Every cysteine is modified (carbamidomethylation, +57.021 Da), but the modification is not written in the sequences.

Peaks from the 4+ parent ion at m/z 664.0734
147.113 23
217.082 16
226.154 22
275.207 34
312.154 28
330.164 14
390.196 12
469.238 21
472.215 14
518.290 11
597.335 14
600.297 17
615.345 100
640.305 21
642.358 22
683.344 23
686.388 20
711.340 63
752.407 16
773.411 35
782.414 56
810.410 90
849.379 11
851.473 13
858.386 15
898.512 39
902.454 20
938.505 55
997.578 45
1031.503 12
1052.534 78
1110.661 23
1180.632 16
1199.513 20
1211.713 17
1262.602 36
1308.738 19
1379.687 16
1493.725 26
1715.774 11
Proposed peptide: ADREPAAVKPTENNEEESAPKQDK, probability 0.99
Modifications: none; Calculated mass: 2652.2627 Da; Error: +0.7 ppm; Bonds covered: 15 of 23; Species: Cricetulus griseus; Order not shown by the fragments: A1-E4, P5-A6, P10-N13, Q22-D23
Ion assignments:
147.113 23 y1
217.082 16 int ES
226.154 22 int KP
275.207 34 none
312.154 28 none
330.164 14 none
390.196 12 y3
469.238 21 int PKQD
472.215 14 b4
518.290 11 y4
597.335 14 y5-H2O
600.297 17 none
615.345 100 y5
640.305 21 b6
642.358 22 none
683.344 23 a7
686.388 20 y6
711.340 63 b7
752.407 16 none
773.411 35 y7
782.414 56 a8
810.410 90 b8
849.379 11 y15-H2O 2+
851.473 13 none
858.386 15 y15 2+
898.512 39 none
902.454 20 y8
938.505 55 b9
997.578 45 none
1031.503 12 y9
1052.534 78 none
1110.661 23 none
1180.632 16 none
1199.513 20 none
1211.713 17 none
1262.602 36 none
1308.738 19 none
1379.687 16 b13
1493.725 26 b14
1715.774 11 y15

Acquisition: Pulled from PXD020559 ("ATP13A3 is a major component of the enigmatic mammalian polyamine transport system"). The sample material stems from Cricetulus griseus. Sample details: strain: CHO cells; material: cells; extract: membrane fraction. Digest: trypsin. Acquired on Q Exactive HF. Peaks come from MaxQuant's processed lists, in which most multiply charged fragments are given as 1+.